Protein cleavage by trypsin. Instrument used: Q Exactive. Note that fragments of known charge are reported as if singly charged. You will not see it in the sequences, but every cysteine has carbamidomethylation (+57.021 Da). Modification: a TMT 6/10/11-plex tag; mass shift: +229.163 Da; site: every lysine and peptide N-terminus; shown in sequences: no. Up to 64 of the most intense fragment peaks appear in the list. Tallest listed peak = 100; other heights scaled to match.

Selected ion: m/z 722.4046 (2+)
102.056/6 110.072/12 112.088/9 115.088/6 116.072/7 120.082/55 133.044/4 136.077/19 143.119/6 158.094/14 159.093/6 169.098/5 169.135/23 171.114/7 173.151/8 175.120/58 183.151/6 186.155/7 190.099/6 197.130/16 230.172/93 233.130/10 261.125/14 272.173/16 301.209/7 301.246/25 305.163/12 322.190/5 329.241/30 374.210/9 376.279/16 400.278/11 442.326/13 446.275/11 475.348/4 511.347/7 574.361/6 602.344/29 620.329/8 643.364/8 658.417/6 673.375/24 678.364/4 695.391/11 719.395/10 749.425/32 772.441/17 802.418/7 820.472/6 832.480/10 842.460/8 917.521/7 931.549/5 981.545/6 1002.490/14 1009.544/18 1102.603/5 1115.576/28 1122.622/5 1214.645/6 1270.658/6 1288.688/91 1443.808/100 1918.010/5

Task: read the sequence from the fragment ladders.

For the precursor at m/z 722.4046 in charge state 2+, the neutral mass is 1442.795 Da.

y series, C-terminal residue first, counted from water plus a proton (19.018):
y1 175.120: +156.102 = R
y2 322.190: +147.070 = F
y? 695.391: +373.201 = an unassigned stretch
y? 842.460: +147.069 = F
y? 1002.490: +160.030 = C(+57.02)
y? 1115.576: +113.086 = L/I
What is left from the last y ion to MH+: 328.23 = V with the terminal +229.16

Series: b; read from: N-terminus; start: a proton (1.007):
b1 329.241: +328.234 = V with the terminal +229.16
b2 442.326: +113.085 = L/I
b4 749.425: +307.099 = possibly C(+57.02) + F
b6 1009.544: +260.119 = possibly L/I + M(+15.99), or P + Y
b7 1122.622: +113.078 = L/I
Step from the last b ion to MH+ less water: 303.17 = possibly F + R

These singly charged ions give only part of the sequence: VLCF[260.119 Da]LFR. Any L could be I.

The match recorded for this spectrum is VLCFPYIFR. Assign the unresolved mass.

- PY: calculated 260.116, observed 260.119
The peptide's calculated mass is 1442.795 Da.

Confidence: high
Matched peaks: 1443.808 (prec) | 230.172 (whole tag) | 175.120 (y1) | 120.082 (imm. F) | 749.425 (b4) | 329.241 (b1) | 1115.576 (y8) | 301.246 (a1) | 136.077 (imm. Y) | 1009.544 (b6) | 158.094 (y1-NH3) | 1002.490 (y7) | 442.326 (b2) | 305.163 (y2-NH3) | 695.391 (y5) | 374.210 (int PYI) | 112.088 (imm. R-NH3) | 842.460 (y6) | 574.361 (a3) | 981.545 (a6) | 322.190 (y2) | 1122.622 (b7) | 133.044 (imm. C(cam)) | 678.364 (y5-NH3)